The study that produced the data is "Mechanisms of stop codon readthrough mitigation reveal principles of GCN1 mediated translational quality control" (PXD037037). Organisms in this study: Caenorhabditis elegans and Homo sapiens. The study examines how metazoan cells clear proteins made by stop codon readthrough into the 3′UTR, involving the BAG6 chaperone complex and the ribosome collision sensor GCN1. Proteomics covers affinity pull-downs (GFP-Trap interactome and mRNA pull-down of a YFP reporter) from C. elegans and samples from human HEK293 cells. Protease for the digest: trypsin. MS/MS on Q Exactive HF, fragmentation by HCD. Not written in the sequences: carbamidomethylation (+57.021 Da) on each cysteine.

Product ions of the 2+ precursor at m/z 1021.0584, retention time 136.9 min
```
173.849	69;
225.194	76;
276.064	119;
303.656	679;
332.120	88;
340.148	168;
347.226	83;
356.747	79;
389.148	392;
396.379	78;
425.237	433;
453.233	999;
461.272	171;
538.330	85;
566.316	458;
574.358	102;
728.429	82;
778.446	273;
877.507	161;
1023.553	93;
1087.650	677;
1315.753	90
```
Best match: (-17.03)-QLDLLCDIPLVGFINSLK (high)
PTMs: cyclisation to pyroglutamate on the N-terminus
Mass error: +2.8 ppm
Share of listed intensity explained: 76%
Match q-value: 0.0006
Taxon: Homo sapiens
What each peak is:
mz,ion
347.226,y3
461.272,y4
574.358,y5
778.446,y7
877.507,y8
1087.650,y10
1315.753,y12
340.148,b3
453.233,b4
566.316,b5
425.237,a4
276.064,int CD
389.148,int LCD